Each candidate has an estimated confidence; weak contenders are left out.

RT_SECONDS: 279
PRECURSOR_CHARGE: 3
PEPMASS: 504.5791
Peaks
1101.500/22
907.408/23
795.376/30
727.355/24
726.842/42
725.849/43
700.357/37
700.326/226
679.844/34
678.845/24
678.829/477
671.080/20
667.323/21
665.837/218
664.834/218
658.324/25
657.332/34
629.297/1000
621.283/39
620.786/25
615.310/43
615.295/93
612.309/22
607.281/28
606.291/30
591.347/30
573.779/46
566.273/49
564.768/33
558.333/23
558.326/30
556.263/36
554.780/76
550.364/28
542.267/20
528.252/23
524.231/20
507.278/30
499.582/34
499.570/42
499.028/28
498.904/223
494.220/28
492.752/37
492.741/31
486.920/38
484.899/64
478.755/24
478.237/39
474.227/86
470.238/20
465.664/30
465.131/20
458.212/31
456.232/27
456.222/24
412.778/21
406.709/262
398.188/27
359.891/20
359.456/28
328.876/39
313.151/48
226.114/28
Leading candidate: RETSPEQRGSEVH
Confidence: 99%
Modified residues: none
Elemental formula: C60H98N22O24
Theoretical neutral mass: 1510.7124 Da
Precursor mass error: +2.0 ppm
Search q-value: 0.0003
Protein: Desmin (Des, P31001)
Measured neutral mass: 1510.715 Da
Annotation:
mz,ion
406.709,y7++
474.227,b4+
700.326,b6+
492.741,b8++
564.768,b10++
629.297,b11++
678.829,b12++
667.323,y6-NH3+
795.376,y7-NH3+
398.188,y7-NH3++
456.222,b4-H2O+
556.263,b10-NH3++
620.786,b11-NH3++
498.904,precursor-NH3+++

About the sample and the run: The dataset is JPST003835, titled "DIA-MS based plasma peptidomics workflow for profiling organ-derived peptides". The sample material stems from Mus musculus. Recorded for this sample: material: muscle; extract: endogenous peptide extract. The peptides went into the measurement without being digested by a protease. Acquired on timsTOF HT.